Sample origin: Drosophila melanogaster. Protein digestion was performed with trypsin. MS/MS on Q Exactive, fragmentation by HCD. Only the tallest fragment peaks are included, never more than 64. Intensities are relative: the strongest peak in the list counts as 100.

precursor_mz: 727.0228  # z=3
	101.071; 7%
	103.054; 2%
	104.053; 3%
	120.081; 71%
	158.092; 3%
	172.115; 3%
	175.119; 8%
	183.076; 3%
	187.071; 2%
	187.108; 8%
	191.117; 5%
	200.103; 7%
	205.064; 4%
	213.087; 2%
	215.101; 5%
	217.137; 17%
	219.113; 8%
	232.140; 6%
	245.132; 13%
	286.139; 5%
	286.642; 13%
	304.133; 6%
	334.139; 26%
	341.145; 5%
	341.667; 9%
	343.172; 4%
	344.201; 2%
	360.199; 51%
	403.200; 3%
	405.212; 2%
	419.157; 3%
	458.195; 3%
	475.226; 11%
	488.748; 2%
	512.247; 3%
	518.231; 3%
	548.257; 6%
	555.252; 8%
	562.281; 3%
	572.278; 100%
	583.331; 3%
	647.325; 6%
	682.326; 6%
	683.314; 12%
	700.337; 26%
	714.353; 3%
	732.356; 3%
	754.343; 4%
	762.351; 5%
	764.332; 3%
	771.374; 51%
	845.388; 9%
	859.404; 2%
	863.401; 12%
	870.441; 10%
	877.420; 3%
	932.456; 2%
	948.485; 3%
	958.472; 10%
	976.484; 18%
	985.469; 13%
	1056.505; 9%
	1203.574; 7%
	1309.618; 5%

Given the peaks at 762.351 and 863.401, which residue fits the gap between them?
Difference 101.050, in line with threonine (T) (residue mass 101.048).

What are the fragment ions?
101.071  imm. Q
104.053  imm. M
120.081  imm. F
158.092  y1-17
175.119  y1
187.071  internal AD
187.108  internal VD-28
191.117  internal FA-28
200.103  internal AQ
205.064  internal GM[Oxidation]
213.087  internal PD
215.101  internal VD
217.137  a2
219.113  internal FA
232.140  y2
245.132  b2
286.139  internal ADV
286.642  y5^2
304.133  internal VGM[Oxidation]
334.139  internal FAD
341.145  internal QPD
341.667  y6-18^2
343.172  y3-17
344.201  b3
360.199  y3
403.200  internal VGM[Oxidation]V
419.157  internal GM[Oxidation]VD
458.195  y4-17
475.226  y4
548.257  b5
555.252  y5-17
572.278  y5
647.325  b6
682.326  y6-18
683.314  y6-17
700.337  y6
754.343  y7-17
762.351  b7
771.374  y7
845.388  b8-18
863.401  b8
870.441  y8
948.485  a9
958.472  b9-18
976.484  b9
985.469  y9
1056.505  y10
1203.574  y11
1309.618  b12

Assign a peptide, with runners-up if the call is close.
1. MLVGM[Oxidation]VDTIFADVAQPDQGR | 0.99

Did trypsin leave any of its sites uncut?
None.